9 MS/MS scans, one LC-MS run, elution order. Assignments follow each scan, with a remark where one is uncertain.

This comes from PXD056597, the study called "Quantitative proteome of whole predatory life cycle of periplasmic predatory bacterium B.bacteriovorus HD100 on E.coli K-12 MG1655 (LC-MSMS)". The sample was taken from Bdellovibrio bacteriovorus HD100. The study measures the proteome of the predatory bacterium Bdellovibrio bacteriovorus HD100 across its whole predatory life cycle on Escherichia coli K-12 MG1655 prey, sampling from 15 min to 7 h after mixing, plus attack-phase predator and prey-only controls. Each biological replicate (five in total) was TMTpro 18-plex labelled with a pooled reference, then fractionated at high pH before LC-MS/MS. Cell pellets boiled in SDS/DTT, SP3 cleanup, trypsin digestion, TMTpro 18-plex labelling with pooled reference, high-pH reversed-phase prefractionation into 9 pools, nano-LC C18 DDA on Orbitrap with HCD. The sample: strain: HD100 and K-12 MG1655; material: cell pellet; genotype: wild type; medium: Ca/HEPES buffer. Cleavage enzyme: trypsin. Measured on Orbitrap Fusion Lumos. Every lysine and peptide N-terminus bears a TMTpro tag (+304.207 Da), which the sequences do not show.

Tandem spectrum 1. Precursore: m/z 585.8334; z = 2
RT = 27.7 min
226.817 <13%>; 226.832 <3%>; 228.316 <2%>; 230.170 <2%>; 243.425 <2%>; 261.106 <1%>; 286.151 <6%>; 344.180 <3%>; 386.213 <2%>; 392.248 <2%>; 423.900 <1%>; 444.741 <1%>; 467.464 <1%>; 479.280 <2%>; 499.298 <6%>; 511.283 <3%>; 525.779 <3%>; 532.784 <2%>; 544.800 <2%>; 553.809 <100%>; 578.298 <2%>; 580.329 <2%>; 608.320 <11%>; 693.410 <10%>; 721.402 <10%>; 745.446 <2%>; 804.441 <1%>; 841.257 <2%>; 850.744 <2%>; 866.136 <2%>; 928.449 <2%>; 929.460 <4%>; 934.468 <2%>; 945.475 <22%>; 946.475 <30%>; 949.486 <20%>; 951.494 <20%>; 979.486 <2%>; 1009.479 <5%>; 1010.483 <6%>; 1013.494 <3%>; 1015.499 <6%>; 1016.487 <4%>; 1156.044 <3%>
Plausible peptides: unknown
Measured neutral mass: 1169.652 Da

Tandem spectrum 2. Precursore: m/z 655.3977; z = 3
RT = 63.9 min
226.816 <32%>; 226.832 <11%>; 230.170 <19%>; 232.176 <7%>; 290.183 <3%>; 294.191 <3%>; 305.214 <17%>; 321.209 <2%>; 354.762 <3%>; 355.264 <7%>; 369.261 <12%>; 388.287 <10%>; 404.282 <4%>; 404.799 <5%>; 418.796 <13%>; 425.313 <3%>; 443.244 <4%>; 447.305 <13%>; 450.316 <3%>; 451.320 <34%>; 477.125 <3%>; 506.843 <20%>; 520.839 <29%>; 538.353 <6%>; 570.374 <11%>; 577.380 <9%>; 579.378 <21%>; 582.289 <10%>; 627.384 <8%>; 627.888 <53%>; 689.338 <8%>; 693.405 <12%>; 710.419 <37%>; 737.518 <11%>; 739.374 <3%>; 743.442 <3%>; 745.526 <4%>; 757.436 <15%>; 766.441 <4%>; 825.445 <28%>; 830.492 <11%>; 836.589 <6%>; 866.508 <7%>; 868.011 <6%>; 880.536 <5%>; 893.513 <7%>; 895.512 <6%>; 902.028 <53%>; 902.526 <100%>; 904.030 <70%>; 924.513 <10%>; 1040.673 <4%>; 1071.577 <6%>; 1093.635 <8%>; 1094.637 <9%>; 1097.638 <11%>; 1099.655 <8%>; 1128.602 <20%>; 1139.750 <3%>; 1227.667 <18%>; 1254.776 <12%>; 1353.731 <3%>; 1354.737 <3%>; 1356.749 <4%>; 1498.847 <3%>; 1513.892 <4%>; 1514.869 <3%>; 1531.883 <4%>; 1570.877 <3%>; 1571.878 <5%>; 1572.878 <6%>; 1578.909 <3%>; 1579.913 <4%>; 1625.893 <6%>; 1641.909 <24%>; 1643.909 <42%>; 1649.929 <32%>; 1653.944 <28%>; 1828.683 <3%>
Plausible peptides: no peptide assigned
Measured neutral mass: 1963.171 Da

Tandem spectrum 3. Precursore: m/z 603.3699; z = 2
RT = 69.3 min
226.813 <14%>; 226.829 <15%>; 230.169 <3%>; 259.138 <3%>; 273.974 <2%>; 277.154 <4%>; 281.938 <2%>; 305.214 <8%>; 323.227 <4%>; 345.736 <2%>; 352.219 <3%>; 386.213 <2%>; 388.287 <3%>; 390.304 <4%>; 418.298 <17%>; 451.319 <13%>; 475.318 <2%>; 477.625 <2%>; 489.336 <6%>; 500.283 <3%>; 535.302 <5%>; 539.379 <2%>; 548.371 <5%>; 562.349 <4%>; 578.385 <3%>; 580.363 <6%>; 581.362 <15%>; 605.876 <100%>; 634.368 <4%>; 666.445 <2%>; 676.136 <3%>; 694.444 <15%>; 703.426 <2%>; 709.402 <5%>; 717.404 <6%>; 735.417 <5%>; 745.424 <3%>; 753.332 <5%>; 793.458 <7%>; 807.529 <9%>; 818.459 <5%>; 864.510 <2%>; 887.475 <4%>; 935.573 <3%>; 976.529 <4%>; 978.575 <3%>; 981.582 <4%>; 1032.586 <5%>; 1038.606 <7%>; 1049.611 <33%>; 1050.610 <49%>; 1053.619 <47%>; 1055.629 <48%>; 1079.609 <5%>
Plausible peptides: no peptide assigned
Measured neutral mass: 1204.725 Da

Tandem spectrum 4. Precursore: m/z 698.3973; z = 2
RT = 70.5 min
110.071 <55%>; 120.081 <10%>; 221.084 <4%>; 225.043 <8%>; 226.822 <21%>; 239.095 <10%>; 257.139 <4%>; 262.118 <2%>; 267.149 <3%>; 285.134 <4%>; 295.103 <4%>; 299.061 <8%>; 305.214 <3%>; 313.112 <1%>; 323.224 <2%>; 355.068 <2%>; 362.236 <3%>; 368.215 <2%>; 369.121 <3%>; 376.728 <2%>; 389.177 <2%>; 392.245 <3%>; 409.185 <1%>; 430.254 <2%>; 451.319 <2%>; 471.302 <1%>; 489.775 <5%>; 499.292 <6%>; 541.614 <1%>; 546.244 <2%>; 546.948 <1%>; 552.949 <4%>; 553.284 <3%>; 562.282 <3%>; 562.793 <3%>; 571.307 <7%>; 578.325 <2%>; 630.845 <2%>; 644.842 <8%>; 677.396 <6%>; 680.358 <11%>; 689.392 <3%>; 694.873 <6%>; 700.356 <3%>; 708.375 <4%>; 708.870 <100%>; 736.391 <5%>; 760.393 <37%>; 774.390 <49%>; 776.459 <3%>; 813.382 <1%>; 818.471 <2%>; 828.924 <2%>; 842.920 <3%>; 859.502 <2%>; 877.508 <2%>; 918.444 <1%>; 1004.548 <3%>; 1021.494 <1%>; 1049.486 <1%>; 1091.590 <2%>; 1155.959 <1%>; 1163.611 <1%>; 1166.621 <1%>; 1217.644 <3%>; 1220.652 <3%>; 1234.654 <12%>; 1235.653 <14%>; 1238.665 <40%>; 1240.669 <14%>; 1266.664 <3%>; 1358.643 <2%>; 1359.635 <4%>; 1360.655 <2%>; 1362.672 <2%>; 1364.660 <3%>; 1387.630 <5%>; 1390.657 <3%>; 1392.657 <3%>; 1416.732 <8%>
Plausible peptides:
#1 SWVVTLSGSR (prob. 55%)
Measured neutral mass: 1394.780 Da
Ion assignments:
- intact tag, 305.214
- y4-NH3, 389.177
- b1, 392.245
- b2, 578.325
- b3, 677.396
- precursor-H2O^2, 689.392
- b4, 776.459
- y8, 818.471
- b5-H2O, 859.502
- b5, 877.508
- y9, 1004.548

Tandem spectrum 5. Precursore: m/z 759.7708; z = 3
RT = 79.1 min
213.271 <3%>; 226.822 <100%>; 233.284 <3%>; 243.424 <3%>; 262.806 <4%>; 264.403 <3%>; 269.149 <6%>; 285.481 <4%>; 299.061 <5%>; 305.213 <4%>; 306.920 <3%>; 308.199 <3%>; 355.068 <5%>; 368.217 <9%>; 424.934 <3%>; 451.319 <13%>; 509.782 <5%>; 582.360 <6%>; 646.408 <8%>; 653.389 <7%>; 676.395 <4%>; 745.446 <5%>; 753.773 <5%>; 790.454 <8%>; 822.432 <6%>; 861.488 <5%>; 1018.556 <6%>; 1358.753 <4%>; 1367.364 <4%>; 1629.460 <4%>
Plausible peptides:
#1 QGFQGPVIALTAHAMK (prob. 90%)
Modifications: only the fixed ones; Molecular formula: C91[13C]14H171N23[15N]4O26S; Calculated mass: 2276.2960 Da; Error: -2.4 ppm; Bonds covered: 7 of 15; Measured neutral mass: 2276.291 Da; Stretches of unproven order: Q1-G5, P6-V7, I8-T11
Ion assignments:
- intact tag, 305.213
- y1, 451.319
- y2, 582.360
- y3, 653.389
- precursor-H2O^3, 753.773
- y4, 790.454
- b5, 822.432
- y5, 861.488
- b7, 1018.556

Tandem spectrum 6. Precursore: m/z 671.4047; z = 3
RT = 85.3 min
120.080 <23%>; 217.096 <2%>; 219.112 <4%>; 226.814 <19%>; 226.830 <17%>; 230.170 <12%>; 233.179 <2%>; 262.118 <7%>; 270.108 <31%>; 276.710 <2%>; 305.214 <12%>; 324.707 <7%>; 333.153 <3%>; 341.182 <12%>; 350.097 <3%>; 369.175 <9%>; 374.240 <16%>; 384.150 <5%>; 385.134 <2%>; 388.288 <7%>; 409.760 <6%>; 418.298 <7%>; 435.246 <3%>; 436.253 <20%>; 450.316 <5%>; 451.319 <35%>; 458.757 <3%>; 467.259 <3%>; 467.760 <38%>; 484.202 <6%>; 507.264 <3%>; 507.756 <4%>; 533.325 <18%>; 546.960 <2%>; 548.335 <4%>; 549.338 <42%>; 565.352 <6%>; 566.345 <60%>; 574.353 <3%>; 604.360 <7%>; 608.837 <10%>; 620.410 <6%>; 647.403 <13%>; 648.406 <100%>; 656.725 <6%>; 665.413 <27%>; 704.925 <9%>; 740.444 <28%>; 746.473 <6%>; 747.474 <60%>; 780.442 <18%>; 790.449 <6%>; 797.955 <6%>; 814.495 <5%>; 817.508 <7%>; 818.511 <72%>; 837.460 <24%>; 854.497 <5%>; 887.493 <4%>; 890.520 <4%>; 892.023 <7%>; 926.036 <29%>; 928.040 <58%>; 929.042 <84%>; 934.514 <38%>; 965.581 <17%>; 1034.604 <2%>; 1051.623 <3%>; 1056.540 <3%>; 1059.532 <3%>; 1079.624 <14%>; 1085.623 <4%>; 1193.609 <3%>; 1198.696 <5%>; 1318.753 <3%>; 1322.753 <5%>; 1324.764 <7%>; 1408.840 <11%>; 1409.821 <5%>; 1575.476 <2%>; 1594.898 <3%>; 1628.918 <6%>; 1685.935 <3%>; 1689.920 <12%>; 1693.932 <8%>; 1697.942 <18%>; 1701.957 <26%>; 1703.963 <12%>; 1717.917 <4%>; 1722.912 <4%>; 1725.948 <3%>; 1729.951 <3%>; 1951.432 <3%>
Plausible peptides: none found
Measured neutral mass: 2011.192 Da
Part of the spectrum fits: MLVVAFNPGDVDK (3+), giving y1 451.319, b2 549.338, y2 566.345, b3 648.406, y3 665.413, b4 747.474, y4 780.442, b5 818.511, y5 837.460, y6 934.514, b6 965.581, b7 1079.624

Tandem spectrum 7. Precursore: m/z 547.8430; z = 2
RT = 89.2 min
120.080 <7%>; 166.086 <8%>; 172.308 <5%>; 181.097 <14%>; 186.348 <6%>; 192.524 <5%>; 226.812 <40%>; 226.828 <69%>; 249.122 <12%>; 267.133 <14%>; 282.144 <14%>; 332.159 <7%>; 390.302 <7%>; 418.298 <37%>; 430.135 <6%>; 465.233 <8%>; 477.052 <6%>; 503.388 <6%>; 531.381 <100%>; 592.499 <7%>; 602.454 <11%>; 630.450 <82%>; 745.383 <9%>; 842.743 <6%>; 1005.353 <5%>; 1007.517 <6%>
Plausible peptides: unidentified
Measured neutral mass: 1093.671 Da

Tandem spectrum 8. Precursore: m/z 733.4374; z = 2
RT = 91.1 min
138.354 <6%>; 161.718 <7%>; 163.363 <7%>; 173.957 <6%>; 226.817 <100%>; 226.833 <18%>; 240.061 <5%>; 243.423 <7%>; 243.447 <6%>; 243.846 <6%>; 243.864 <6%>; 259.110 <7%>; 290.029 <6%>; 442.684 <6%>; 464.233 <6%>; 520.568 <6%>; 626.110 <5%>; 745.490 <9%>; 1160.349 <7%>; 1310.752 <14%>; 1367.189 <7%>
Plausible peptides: no peptide assigned
Measured neutral mass: 1464.860 Da

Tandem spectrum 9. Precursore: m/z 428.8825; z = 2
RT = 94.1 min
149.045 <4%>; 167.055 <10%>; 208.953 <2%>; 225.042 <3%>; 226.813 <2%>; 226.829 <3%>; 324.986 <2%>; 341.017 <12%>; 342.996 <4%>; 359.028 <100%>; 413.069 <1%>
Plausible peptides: unknown
Measured neutral mass: 855.750 Da